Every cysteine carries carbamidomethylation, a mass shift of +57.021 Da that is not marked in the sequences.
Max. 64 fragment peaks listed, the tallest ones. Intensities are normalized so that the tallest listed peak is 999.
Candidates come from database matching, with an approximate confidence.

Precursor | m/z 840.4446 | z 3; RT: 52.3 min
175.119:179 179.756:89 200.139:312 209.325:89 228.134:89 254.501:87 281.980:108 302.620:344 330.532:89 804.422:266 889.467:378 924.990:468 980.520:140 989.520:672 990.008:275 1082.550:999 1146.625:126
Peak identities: {"y1 +R": 175.119, "y14++": 804.422, "y16++ +GL": 889.467, "y17++ +A": 924.990, "y18++ +E": 989.520, "y19++ +W": 1082.550, "b3 +GVA": 228.134, "a3": 200.139}
What it could be:
- GVAKWEAGLPEQPPDRPFAGLQR | 90%
Modifications: none | Chemical formula: C114H175N33O32 | Matched intensity: 71% | Protein: linoleate 8R-lipoxygenase (ASPBRDRAFT_127895, A0A1L9UH05) | Location: 413-435 | Measured neutral mass: 2518.312 Da | Residues whose order the peaks leave open: G1-A3, G8-L9, P10-Q22

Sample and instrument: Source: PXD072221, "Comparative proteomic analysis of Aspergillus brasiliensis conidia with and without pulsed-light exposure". The sample was prepared from Aspergillus brasiliensis CBS 101740. The sample: strain: CBS 101740; material: conidia; treatment: pulsed light; dose: 1.24 J/cm2. The proteins underwent trypsin digestion. Run on Q Exactive HF.